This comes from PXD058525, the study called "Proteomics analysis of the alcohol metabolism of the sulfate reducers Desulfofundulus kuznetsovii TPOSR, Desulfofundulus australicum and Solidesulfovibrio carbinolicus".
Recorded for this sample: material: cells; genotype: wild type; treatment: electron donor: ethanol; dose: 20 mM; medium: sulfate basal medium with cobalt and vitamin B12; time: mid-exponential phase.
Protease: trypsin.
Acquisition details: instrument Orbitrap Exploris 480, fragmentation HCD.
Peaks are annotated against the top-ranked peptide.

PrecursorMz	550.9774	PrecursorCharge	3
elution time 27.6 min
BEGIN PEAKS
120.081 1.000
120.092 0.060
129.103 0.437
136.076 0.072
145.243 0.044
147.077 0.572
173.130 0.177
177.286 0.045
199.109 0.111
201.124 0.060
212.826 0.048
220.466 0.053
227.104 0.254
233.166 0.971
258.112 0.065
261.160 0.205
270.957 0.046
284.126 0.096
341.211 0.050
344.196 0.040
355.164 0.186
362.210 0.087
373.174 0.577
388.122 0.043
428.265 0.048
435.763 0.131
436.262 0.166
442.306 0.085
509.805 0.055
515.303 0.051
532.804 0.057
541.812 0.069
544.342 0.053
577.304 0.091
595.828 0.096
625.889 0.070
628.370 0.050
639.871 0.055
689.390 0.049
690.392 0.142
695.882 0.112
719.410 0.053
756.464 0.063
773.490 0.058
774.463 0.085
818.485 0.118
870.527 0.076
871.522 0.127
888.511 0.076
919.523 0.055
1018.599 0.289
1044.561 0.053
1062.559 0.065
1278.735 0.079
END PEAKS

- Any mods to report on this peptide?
  No, nothing to report.

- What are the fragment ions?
  imm. F 120.081; imm. Y 136.076; y2 147.077; internal TV-CO 173.130; internal PE-CO 199.109; internal TV 201.124; internal PE 227.104; a2 233.166; y3-H2O 258.112; b2 261.160; internal PEG 284.126; b3-H2O 344.196; y4-H2O 355.164; b3 362.210; y4 373.174; b8-H2O++ 435.763; internal ITVK 442.306; y11++ 595.828; b11++ 639.871; y13++ 695.882; b7-NH3 756.464; b7 773.490; b8 888.511; y10 1062.559; b11 1278.735

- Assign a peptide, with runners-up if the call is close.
  1. FITVKLADKYVPEGA	0.99

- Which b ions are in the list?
  b2, b3, b7, b8 and b11.

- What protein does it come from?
  Small ribosomal subunit protein bS6 (rpsF, A0A4P6HLX1, Solidesulfovibrio carbinolicus), residues 88 to 102.

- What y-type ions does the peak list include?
  y2, y4, y10, y11 and y13.